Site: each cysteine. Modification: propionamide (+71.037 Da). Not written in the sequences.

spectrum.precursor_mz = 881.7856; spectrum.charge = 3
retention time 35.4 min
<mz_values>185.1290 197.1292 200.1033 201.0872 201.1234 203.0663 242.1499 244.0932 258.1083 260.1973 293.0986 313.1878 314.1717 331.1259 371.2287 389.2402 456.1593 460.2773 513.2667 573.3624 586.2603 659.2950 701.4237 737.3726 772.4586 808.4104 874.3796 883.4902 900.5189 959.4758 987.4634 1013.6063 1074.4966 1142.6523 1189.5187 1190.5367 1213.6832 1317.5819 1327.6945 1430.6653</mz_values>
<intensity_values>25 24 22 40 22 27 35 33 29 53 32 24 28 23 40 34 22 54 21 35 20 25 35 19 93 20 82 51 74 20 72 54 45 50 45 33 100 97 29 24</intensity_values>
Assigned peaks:
260.20: y2 +LK
389.24: y3 +E
460.28: y4 +A
573.36: y5 +I
701.42: y6 +Q
772.46: y7 +A
900.52: y8 +Q
1013.61: y9 +L
1142.65: y10 +E
1213.68: y11 +A
371.23: b3 +KLE
874.38: b8
987.46: b9 +L
1074.50: b10 +S
1189.52: b11 +D
1317.58: b12 +Q
659.30: b12 2+
1430.67: b13 +I
883.49: y8-NH3
586.26: b11-H2O 2+
959.48: a9
185.13: internal IA
200.10: internal QA
201.09: internal AE
201.12: internal LS
203.07: internal SD
242.15: internal QI
244.09: internal DQ
313.19: internal QIA
314.17: internal IAE
331.13: internal SDQ
Possible sequences:
* KLEGDS(fo)TDLSDQIAELQAQIAELK [50%]
* KLEGDST(fo)DLSDQIAELQAQIAELK [20%]
* (fo)-KLEGDSTDLSDQIAELQAQIAELK [15%]
Positional isomers that this scan does not fully resolve.
Protein match: Myosin-9 (MYH9, P35579)
Protein's organism: Homo sapiens

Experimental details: The origin of the sample is Homo sapiens. The proteins were cleaved with trypsin. Recorded with HCD fragmentation (instrument: Q Exactive).